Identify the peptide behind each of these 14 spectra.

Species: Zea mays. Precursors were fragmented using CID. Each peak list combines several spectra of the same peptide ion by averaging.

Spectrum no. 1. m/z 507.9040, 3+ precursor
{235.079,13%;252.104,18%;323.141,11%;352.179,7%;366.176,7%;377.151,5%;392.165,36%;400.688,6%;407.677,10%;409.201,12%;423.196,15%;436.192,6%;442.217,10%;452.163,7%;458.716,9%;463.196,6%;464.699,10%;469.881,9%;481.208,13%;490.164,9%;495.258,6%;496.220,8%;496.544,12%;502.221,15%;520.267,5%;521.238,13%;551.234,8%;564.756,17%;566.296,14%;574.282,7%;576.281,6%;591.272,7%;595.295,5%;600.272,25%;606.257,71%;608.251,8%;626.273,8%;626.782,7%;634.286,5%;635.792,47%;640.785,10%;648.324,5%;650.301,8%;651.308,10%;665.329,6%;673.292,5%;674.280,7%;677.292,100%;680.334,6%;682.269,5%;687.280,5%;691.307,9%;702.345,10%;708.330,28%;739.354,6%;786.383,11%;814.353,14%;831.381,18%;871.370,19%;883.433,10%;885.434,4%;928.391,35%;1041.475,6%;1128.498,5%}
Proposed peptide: NHAASLGGHAVDGC[Carbamidomethyl]R, near certain, 99%
Chemical formula: C60H96N24O21S; Explained intensity: 73%; Residues whose order the peaks leave open: V11-D12, G13-C14
Ion assignments: 677.292 is y6; 606.257 is y5; 635.792 is y13++; 392.165 is y3; 928.391 is y9; 708.330 is b8; 600.272 is y12++; 871.370 is y8; 252.104 is b2; 564.756 is y11++; 423.196 is b9++; 502.221 is precursor-NH3+++; 814.353 is y7; 521.238 is y10++; 481.208 is b5; 235.079 is b2-NH3; 323.141 is b3; 407.677 is y7++; 651.308 is b7; 464.699 is y9++; 469.881 is y14+++; 458.716 is b10++; 691.307 is b8-NH3; 490.164 is y4-NH3; 674.280 is b14++; 626.782 is y13-H2O++; 591.272 is y12-H2O++; 576.281 is b6-H2O; 680.334 is a8; 463.196 is b5-H2O; 436.192 is y8++; 1041.475 is y10; 1128.498 is y11; 377.151 is b4-NH3; 634.286 is b7-NH3

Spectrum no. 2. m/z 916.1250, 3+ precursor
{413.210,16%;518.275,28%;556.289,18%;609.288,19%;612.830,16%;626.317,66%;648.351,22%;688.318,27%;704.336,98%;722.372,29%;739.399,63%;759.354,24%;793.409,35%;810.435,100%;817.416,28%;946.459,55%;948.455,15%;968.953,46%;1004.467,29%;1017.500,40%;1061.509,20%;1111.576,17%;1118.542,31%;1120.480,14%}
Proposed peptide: NINANVIAPGFIASDMTAELGEELEK, very likely, 90%
Chemical formula: C119H192N30O42S; Explained intensity: 82%; Residues whose order the peaks leave open: N1-A4, N5-V6, P9-F11, I12-M16, G21-E22, E23-K26
Ion assignments: 810.435 is b8; 704.336 is y6; 626.317 is b6; 739.399 is b7; 946.459 is y8; 968.953 is y18++; 1017.500 is y9; 793.409 is b8-NH3; 1118.542 is y10; 1004.467 is y19++; 722.372 is b7-NH3; 518.275 is y4; 817.416 is y7; 609.288 is b6-NH3; 1111.576 is b11; 413.210 is b4

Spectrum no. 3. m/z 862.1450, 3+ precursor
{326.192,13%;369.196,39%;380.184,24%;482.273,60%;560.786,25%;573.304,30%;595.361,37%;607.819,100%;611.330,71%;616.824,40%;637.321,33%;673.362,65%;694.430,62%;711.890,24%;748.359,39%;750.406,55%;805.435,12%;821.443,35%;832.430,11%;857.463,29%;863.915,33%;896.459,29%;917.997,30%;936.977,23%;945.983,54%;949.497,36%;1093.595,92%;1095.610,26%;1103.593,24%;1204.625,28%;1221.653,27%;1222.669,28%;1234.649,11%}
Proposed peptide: LHEVGTLAQITSIQGDQVVLLGHR, near certain, 99%
Chemical formula: C113H190N34O35; Explained intensity: 73%; Residues whose order the peaks leave open: L1-E3, V4-T6, I10-I13, G15-D16, G22-R24
Ion assignments: 1093.595 is y10; 611.330 is y11++; 673.362 is b13-H2O++; 694.430 is y6; 482.273 is y4; 750.406 is b7; 945.983 is b18++; 616.824 is b12-H2O++; 369.196 is y3; 595.361 is y5; 949.497 is b9; 821.443 is b8; 637.321 is b6; 573.304 is b11-H2O++; 917.997 is y17++; 896.459 is b17++; 1204.625 is y11-NH3; 1222.669 is y11 iso1; 1221.653 is y11; 380.184 is b3; 936.977 is b18-H2O++; 832.430 is b16++

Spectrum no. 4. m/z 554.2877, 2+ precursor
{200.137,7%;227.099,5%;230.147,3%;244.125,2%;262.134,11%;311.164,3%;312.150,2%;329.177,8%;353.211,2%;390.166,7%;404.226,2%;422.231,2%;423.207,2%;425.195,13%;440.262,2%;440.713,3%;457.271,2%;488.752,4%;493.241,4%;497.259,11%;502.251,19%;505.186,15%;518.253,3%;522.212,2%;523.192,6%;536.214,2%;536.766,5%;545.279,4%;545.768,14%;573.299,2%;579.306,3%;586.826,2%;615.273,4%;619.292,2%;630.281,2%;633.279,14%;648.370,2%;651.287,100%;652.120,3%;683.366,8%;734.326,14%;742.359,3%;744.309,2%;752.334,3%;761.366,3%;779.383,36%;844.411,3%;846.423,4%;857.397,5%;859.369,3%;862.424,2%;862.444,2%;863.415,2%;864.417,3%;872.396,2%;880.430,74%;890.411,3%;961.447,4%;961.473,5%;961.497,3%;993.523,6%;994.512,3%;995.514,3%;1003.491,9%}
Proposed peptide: NLTKPEYDK, near certain, 99%
Chemical formula: C49H78N12O17; Explained intensity: 75%; Residues whose order the peaks leave open: P5-E6
Ion assignments: 651.287 is y5; 880.430 is y7; 779.383 is y6; 505.186 is int PEYD; 633.279 is y5-H2O; 545.768 is precursor-NH3++; 425.195 is y3; 497.259 is y8++; 262.134 is y2; 329.177 is b3; 683.366 is b6; 200.137 is a2; 390.166 is int PEY; 993.523 is y8; 227.099 is int PE; 846.423 is b7; 488.752 is y8-NH3++; 545.279 is precursor-H2O++; 961.447 is b8; 230.147 is int TK; 761.366 is y6-H2O; 995.514 is y8 iso2; 440.713 is y7++; 311.164 is b3-H2O; 518.253 is int KPEY; 994.512 is y8 iso1; 862.424 is y7-H2O; 244.125 is y2-H2O; 312.150 is b3-NH3; 457.271 is b4; 863.415 is y7-NH3

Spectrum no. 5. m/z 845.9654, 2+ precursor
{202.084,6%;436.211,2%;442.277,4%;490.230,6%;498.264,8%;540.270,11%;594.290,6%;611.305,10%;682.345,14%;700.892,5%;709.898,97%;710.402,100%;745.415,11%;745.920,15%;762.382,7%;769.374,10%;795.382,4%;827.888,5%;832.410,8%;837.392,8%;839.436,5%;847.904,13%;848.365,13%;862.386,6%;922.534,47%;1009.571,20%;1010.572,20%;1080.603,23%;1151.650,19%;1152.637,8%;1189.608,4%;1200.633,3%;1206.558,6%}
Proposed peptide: NSAPGLAASPVLGNLGPR, very likely, 90%
Chemical formula: C73H123N23O23; Explained intensity: 81%; Residues whose order the peaks leave open: N1-S2, P4-L6, P10-N14, L15-R18
Ion assignments: 710.402 is y15++ iso1; 709.898 is y15++; 922.534 is y9; 1080.603 is y11; 1010.572 is y10 iso1; 1009.571 is y10; 1151.650 is y12; 745.920 is y16++ iso1; 682.345 is b8; 745.415 is y16++; 540.270 is b6; 769.374 is b9; 611.305 is b7; 1152.637 is y12 iso1; 202.084 is b2; 594.290 is b7-NH3; 700.892 is y15-H2O++; 442.277 is y4

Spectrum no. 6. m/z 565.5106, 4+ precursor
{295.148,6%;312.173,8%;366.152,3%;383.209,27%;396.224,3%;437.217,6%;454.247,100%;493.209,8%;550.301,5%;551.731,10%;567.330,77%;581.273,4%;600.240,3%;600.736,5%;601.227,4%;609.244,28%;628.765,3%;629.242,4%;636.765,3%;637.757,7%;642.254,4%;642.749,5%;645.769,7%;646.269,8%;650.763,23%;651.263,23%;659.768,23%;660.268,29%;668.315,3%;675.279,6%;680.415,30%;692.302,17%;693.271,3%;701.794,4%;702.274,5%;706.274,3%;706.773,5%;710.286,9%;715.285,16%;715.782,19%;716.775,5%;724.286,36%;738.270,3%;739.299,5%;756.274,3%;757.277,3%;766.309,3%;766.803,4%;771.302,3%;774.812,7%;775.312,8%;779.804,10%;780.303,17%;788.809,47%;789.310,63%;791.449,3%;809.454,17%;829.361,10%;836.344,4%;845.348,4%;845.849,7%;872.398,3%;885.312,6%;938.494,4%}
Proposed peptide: [Acetyl]-MGHQAQHGTDDTEELLAAHR, very likely, 90%
Chemical formula: C92H143N31O34S; Explained intensity: 35%; Taxon: Zea mays; Residues whose order the peaks leave open: M1-T12, H19-R20
Ion assignments: 454.247 is y4; 567.330 is y5; 680.415 is y6; 383.209 is y3; 809.454 is y7; 312.173 is y2; 437.217 is y4-NH3; 295.148 is y2-NH3; 716.775 is b13-H2O++; 550.301 is y5-NH3; 938.494 is y8; 791.449 is y7-H2O; 396.224 is y7-H2O++

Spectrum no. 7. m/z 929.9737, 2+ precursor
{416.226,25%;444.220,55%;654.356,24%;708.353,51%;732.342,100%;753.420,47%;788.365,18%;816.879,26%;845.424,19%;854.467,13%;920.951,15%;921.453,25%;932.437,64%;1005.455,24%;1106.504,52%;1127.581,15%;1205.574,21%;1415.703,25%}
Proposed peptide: LIGC[Carbamidomethyl]PIVTC[Carbamidomethyl]IPNDSTAK, near certain, 99%
Chemical formula: C79H135N21O26S2; Explained intensity: 90%; Residues whose order the peaks leave open: P5-I6, P11-K17
Ion assignments: 732.342 is y7; 444.220 is b4; 1106.504 is y10; 708.353 is y13++; 753.420 is b7; 816.879 is y15++; 921.453 is precursor-NH3++; 416.226 is a4; 1415.703 is y13; 1005.455 is y9; 654.356 is b6; 1205.574 is y11; 845.424 is y8; 788.365 is y14++; 920.951 is precursor-H2O++; 1127.581 is b10; 854.467 is b8

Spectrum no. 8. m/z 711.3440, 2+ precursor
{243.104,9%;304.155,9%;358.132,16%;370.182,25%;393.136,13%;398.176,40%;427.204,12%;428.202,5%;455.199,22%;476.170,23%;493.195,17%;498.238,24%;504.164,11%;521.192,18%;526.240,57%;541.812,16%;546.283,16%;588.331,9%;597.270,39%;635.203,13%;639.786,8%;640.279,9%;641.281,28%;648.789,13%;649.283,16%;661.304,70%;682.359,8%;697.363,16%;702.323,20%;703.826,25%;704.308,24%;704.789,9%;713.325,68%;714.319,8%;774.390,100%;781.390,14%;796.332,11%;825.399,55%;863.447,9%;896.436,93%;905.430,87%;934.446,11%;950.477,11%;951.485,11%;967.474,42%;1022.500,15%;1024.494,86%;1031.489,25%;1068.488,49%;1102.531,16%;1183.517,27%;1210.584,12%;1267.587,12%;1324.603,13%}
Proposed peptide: PGGWGAALADTYSR, near certain, 99%
Chemical formula: C63H92N18O20; Explained intensity: 36%; Residues whose order the peaks leave open: L8-A9, D10-R14
Ion assignments: 1024.494 is y10; 526.240 is b6; 825.399 is y7; 967.474 is y9; 398.176 is b4; 597.270 is b7; 641.281 is y5; 370.182 is a4; 498.238 is a6; 455.199 is b5; 702.323 is precursor-H2O++; 781.390 is b9; 1324.603 is y13; 1210.584 is y11; 1267.587 is y12; 427.204 is a5; 428.202 is a5 iso1

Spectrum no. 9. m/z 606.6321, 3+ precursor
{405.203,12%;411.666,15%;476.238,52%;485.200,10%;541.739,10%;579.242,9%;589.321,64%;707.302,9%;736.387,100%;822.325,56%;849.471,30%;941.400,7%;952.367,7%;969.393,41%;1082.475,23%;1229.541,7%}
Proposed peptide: PHNETQDFLFIATER, near certain, 99%
Chemical formula: C81H120N22O26; Explained intensity: 100%; Residues whose order the peaks leave open: P1-T5, T13-R15
Ion assignments: 736.387 is y6; 589.321 is y5; 822.325 is b7; 476.238 is y4; 969.393 is b8; 849.471 is y7; 1082.475 is b9; 411.666 is b7++; 405.203 is y3; 541.739 is b9++; 485.200 is b8++; 579.242 is b5; 707.302 is b6; 941.400 is a8; 952.367 is b8-NH3; 1229.541 is b10

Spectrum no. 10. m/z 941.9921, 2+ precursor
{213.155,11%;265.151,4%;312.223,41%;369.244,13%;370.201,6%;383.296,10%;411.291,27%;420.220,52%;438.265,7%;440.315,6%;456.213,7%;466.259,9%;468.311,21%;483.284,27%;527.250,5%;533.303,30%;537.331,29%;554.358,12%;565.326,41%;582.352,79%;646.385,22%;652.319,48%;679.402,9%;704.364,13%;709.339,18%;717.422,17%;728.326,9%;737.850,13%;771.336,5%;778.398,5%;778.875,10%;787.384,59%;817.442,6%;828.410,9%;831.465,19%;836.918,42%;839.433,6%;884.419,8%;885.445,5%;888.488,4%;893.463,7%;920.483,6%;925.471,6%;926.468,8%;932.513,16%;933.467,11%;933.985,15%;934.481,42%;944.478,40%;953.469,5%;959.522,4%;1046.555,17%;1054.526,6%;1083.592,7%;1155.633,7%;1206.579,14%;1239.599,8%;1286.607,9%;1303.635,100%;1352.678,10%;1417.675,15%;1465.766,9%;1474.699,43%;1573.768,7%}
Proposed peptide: NNVQANSPVAAIGSNLWK, very likely, 90%
Chemical formula: C82H131N25O26; Explained intensity: 6%; Residues whose order the peaks leave open: N1-V3, N6-S7, P8-V9, G13-K18
Ion assignments: 704.364 is y6; 933.467 is precursor-NH3++; 728.326 is b7; 456.213 is b4; 1155.633 is y11; 817.442 is y7; 527.250 is b5; 778.398 is y15++; 888.488 is y8; 959.522 is y9

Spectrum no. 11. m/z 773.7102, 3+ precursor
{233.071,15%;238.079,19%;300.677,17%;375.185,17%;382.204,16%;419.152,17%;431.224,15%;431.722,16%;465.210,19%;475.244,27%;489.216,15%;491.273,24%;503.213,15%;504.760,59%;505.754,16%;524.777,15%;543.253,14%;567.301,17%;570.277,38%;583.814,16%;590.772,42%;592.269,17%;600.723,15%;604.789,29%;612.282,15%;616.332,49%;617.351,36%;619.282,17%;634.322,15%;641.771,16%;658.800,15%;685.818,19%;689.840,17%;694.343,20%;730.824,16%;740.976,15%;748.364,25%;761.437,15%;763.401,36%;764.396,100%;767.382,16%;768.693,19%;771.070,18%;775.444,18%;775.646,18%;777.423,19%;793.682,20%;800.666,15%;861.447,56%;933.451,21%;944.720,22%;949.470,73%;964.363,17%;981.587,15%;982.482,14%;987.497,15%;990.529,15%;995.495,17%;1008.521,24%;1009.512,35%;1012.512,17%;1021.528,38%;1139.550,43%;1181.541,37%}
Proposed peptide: NHAPLTNLFMC[Carbamidomethyl]AWFNEVVR, very likely, 90%
Chemical formula: C105H155N29O27S2; Explained intensity: 37%; Residues whose order the peaks leave open: N1-T6, C11-A12, N15-R19
Ion assignments: 949.470 is y7; 504.760 is b9++; 861.447 is b8; 616.332 is y5; 1139.550 is b10; 590.772 is y9++; 570.277 is b10++; 763.401 is y6; 475.244 is y7++; 748.364 is b7; 1008.521 is b9; 685.818 is b12++; 641.771 is b11-NH3++; 382.204 is y6++; 431.722 is b8++ iso1; 431.224 is b8++; 634.322 is b6

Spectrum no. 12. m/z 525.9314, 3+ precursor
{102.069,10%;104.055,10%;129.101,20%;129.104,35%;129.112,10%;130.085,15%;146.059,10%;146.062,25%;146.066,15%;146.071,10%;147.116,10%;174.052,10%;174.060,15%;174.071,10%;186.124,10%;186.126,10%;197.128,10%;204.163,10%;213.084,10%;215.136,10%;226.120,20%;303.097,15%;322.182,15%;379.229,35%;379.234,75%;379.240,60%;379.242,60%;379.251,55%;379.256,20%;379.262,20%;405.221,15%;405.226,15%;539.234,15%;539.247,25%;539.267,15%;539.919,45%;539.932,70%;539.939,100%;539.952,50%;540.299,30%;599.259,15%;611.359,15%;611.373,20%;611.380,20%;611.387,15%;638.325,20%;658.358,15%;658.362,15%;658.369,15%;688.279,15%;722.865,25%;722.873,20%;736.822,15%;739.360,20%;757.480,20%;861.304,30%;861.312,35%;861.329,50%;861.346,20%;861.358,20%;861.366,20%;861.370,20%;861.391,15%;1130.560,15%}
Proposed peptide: MEGKEEDVRLGANK, very likely, 90%
Chemical formula: C64H110N20O24S; Explained intensity: 14%; Residues whose order the peaks leave open: G3-K4, E5-D7, V8-N13
Ion assignments: 379.240 is y7++; 129.104 is y1-H2O; 722.873 is y13++; 757.480 is y7; 130.085 is y1-NH3; 658.358 is y12++; 1130.560 is y10; 104.055 is M immonium; 129.112 is R immonium; 147.116 is y1

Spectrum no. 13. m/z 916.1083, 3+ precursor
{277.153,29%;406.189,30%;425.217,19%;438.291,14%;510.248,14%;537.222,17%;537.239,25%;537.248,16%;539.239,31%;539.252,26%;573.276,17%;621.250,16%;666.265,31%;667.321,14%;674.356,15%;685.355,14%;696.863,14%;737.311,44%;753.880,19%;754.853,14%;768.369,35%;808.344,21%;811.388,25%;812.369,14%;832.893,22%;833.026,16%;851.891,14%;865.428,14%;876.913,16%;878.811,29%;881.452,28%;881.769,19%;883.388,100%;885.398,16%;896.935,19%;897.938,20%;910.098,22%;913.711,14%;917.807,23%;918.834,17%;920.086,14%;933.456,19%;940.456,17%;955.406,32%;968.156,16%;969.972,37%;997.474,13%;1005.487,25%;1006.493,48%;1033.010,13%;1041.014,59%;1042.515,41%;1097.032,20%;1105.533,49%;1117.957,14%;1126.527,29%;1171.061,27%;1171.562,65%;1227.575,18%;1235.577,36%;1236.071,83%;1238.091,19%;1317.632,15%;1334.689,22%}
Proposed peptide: LYEMEAAFKPLVNDELDTQNFMK, near certain, 99%
Chemical formula: C123H188N28O39S2; Explained intensity: 54%; Residues whose order the peaks leave open: L1-Y2, K9-V12, E15-L16, F21-K23
Ion assignments: 883.388 is y7; 1236.071 is y21++ iso1; 1171.562 is y20++ iso1; 1041.014 is y18++; 1105.533 is y19++; 737.311 is b6; 969.972 is y16++; 1235.577 is y21++; 768.369 is y6; 955.406 is b8; 666.265 is b5; 406.189 is b3; 277.153 is b2; 1171.061 is y20++; 539.252 is y4; 1005.487 is y17++; 537.239 is b4; 811.388 is b14++; 910.098 is precursor-H2O+++; 808.344 is b7; 1097.032 is y19-NH3++; 753.880 is b13++; 425.217 is y3; 667.321 is y5; 696.863 is b12++

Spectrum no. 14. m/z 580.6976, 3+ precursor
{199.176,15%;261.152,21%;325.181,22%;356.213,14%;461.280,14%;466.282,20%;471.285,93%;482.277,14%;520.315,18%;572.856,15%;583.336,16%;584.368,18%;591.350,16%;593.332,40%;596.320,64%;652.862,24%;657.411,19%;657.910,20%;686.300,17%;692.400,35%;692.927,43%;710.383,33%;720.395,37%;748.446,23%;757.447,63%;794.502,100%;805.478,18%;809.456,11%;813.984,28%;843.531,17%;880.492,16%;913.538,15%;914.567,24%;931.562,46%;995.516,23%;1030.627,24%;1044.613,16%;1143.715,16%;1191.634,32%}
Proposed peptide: LLEAGLLVHPLIPLNK, near certain, 99%
Chemical formula: C83H142N20O20; Explained intensity: 56%; Residues whose order the peaks leave open: G5-L6, P10-L11, P13-L14, N15-K16
Ion assignments: 794.502 is y7; 471.285 is y4; 757.447 is y14++; 931.562 is y8; 692.927 is y13++; 813.984 is y15++; 1030.627 is y9; 748.446 is y14-H2O++; 325.181 is int PLN; 261.152 is y2; 657.910 is y12++ iso1; 466.282 is y8++; 657.411 is y12++; 584.368 is y5; 805.478 is y15-NH3++; 1143.715 is y10; 199.176 is a2; 461.280 is int HPLI; 356.213 is b3